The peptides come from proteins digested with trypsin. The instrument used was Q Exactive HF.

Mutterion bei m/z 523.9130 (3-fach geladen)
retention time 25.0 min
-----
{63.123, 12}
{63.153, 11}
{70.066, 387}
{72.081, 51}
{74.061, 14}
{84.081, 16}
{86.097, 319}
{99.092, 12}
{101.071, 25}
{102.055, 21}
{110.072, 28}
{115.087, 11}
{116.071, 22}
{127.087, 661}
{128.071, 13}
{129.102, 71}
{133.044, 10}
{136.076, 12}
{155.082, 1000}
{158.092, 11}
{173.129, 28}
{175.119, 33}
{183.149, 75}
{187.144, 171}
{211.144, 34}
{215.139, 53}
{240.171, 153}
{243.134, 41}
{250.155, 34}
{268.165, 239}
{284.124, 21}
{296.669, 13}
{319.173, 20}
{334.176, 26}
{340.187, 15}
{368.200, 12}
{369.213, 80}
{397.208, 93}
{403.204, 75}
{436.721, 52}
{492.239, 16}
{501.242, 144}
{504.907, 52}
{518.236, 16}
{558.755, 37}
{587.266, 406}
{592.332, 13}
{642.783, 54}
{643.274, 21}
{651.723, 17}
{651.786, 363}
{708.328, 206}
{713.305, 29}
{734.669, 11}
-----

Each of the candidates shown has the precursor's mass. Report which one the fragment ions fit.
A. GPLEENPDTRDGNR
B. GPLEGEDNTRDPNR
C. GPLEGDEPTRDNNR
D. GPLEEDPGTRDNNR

Select C (GPLEGDEPTRDNNR). The b and y ions that match come to 7 for A, 10 for B, 12 for C and 9 for D.

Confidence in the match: 0.99
Explained peaks: 175.119 is y1, 403.204 is y3, 518.236 is y4, 436.721 is y7^2, 501.242 is y8^2, 558.755 is y9^2, 587.266 is y10^2, 651.786 is y11^2, 708.328 is y12^2, 504.907 is y13^3, 155.082 is b2, 268.165 is b3, 397.208 is b4, 158.092 is y1-17, 492.239 is y8-18^2, 642.783 is y11-18^2, 643.274 is y11-17^2, 250.155 is b3-18, 127.087 is a2, 240.171 is a3, 369.213 is a4, 183.149 is internal-PL-28, 211.144 is internal-PL, 215.139 is internal-LE-28, 243.134 is internal-LE, 340.187 is internal-PLE, 70.066 is imm. P, 74.061 is imm. T, 86.097 is imm. L/I, 102.055 is imm. E